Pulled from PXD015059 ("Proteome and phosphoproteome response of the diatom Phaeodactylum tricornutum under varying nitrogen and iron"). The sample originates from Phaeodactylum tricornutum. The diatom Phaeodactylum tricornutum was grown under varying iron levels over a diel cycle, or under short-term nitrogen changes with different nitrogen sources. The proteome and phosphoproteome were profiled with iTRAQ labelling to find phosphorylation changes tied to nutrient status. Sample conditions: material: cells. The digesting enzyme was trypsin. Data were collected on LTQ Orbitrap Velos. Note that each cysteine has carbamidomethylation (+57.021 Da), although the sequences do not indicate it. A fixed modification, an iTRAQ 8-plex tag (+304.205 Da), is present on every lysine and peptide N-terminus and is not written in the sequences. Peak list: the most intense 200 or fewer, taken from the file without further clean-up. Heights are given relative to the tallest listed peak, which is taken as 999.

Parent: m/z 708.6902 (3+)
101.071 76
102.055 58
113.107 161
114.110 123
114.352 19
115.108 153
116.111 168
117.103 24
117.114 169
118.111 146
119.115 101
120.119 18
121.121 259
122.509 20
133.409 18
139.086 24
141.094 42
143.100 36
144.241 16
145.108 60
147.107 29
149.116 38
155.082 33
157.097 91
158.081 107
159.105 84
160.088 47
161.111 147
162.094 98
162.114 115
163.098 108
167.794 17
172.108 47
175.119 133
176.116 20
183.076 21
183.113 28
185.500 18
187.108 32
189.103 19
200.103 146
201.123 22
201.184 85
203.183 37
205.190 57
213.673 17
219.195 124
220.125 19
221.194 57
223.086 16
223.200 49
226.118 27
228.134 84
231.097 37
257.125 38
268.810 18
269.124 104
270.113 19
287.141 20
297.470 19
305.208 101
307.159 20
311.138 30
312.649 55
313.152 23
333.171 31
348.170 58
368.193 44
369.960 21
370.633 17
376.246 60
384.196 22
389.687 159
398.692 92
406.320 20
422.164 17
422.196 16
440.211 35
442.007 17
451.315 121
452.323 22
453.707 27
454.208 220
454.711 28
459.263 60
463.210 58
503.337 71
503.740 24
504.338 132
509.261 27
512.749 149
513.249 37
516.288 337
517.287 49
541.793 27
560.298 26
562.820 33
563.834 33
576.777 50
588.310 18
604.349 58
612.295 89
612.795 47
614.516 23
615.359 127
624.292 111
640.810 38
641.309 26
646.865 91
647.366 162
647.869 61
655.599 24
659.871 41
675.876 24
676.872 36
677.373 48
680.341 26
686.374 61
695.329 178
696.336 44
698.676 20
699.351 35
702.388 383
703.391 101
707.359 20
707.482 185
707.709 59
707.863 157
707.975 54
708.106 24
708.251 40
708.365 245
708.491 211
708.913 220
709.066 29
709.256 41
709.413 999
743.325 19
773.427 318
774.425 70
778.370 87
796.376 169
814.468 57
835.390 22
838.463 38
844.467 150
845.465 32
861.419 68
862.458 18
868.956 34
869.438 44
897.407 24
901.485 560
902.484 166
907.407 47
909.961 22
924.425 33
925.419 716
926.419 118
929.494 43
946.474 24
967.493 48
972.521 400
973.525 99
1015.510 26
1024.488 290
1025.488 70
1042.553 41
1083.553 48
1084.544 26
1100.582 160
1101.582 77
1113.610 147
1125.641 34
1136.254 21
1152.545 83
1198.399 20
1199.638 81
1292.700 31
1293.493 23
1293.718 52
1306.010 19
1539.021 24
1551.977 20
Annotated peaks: [(175.119, "y1"), (459.263, "y4"), (516.288, "y5"), (615.359, "y6"), (702.388, "y7"), (773.427, "y8"), (844.467, "y9"), (901.485, "y10"), (972.521, "y11"), (1100.582, "y12"), (1199.638, "y13"), (509.261, "b2"), (624.292, "b3"), (695.329, "b4"), (796.376, "b5"), (925.419, "b6"), (1024.488, "b7"), (1152.545, "b8"), (1083.553, "y12-NH3"), (541.793, "y12-H2O^2"), (560.298, "b3-CH4SO"), (778.370, "b5-H2O"), (861.419, "b6-CH4SO"), (907.407, "b6-H2O"), (157.097, "internal VG"), (172.108, "internal QA-CO"), (187.108, "internal SV"), (200.103, "internal QA"), (228.134, "internal VQ"), (231.097, "internal TE"), (257.125, "internal QAG"), (101.071, "Q immonium"), (102.055, "E immonium"), (113.107, "reporter"), (114.110, "reporter"), (115.108, "reporter"), (116.111, "reporter"), (117.103, "reporter"), (117.114, "reporter"), (118.111, "reporter"), (119.115, "reporter"), (120.119, "reporter"), (121.121, "reporter"), (517.287, "y5 13C"), (696.336, "b4 13C"), (703.391, "y7 13C"), (774.425, "y8 13C"), (845.465, "y9 13C"), (902.484, "y10 13C"), (926.419, "b6 13C"), (973.525, "y11 13C"), (1025.488, "b7 13C"), (1101.582, "y12 13C")]
Possible sequences:
- GM[+15.9949]N[+0.9840]ATEVQAGAASVGANVR, 0.98
Monoisotopic mass: 2123.0584 Da
Cleavages seen: 15 of 18
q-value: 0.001
Protein: Glycine cleavage system P protein (GDCP, B7G5Z8)
Protein's organism: Phaeodactylum tricornutum
Precursor neutral mass: 2123.049 Da